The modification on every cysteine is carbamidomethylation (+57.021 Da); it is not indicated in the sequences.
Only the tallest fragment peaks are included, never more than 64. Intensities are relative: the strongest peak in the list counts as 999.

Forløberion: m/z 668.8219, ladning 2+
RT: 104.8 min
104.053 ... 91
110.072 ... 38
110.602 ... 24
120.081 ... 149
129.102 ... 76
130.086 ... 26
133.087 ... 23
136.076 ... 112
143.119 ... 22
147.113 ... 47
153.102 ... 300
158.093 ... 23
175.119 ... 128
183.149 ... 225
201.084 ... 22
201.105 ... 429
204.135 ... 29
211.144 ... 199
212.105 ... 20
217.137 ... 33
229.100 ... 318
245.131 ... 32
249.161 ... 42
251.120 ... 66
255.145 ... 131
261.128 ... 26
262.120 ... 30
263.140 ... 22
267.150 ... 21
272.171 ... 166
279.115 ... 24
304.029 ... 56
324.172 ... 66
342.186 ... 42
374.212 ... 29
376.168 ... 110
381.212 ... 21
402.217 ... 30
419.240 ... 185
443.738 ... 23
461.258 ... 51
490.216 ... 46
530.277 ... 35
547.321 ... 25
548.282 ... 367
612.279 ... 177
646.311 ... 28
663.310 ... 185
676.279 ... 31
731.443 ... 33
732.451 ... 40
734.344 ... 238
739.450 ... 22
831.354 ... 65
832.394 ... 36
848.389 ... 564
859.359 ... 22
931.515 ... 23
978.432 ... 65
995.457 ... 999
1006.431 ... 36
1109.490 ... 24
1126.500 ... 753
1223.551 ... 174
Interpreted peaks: immonium M at 104.053, immonium F at 120.081, y1-NH3 at 158.093, y1 at 175.119, a2 at 183.149, internal PM-CO at 201.105, b2 at 211.144, internal PM at 229.100, internal MF-CO at 251.120, y2-NH3 at 255.145, internal FN at 262.120, y2 at 272.171, internal MF at 279.115, b3-H2O at 324.172, b3 at 342.186, internal PMF at 376.168, y3-NH3 at 402.217, y3 at 419.240, y4-H2O at 530.277, y4 at 548.282, y10(2+) at 612.279, y5 at 663.310, internal PMFNAD at 676.279, y6 at 734.344, y7 at 848.389, y8-NH3 at 978.432, y8 at 995.457, y9 at 1126.500, y10 at 1223.551
Interpretation: LPMFNADEFPR
Confidence in the match: almost certain, 99%
Modifications: none
Elemental formula: C61H89N15O17S
Precursor error: +0.8 ppm
Matched intensity: 80%
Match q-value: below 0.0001
Species: Helicobacter cinaedi

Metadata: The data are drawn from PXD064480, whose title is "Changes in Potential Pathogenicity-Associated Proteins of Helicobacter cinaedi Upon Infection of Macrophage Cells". Sampled organism(s): Helicobacter cinaedi CCUG 18818 = ATCC BAA-847. Conditions of this sample: strain: ATCC BAA-847. enzyme=trypsin. For these measurements the instrument was Q Exactive HF.